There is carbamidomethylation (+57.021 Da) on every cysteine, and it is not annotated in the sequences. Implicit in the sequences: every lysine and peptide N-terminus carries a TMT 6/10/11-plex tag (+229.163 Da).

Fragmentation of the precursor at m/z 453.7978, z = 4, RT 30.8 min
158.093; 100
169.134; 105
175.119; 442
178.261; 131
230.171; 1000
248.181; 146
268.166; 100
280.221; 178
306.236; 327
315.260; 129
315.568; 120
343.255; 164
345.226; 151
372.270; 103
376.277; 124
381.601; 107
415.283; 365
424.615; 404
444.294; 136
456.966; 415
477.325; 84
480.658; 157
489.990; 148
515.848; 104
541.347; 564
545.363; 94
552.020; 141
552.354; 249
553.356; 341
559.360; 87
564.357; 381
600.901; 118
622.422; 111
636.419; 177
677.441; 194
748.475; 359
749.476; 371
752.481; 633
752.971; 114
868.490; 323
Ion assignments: 175.119 (y1), 345.226 (y3), 444.294 (y4), 541.347 (y5), 868.490 (y8), 315.568 (b2+++), 381.601 (b4+++), 636.419 (b5++), 424.615 (b5+++), 456.966 (b6+++), 489.990 (b7+++), 158.093 (y1-NH3), 268.166 (int. PVA), 230.171 (tag ion)
Top hit: KKPTEPVAVR
Match probability: 0.99
Alternative assignments: nothing close
Elemental formula: C74[13C]12H149N18[15N]3O20 | Monoisotopic mass: 1811.1601 Da | Mass error: +1.1 ppm | Share of listed intensity explained: 44% | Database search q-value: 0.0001 | Neutral mass: 1811.162 Da | Order taken from the database: K1-K2, P3-T4, A8-V9

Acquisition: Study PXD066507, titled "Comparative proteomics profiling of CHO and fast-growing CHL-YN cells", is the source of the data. The specimen is from Cricetulus griseus. Sample details: tmt channels: CHO-K1-IgG cells, CHL-YN-IgG cells, lung tissue (triplicates); fraction: 24. Digestion protease: trypsin. MS instrument: Orbitrap Fusion Lumos | fragmentation: HCD.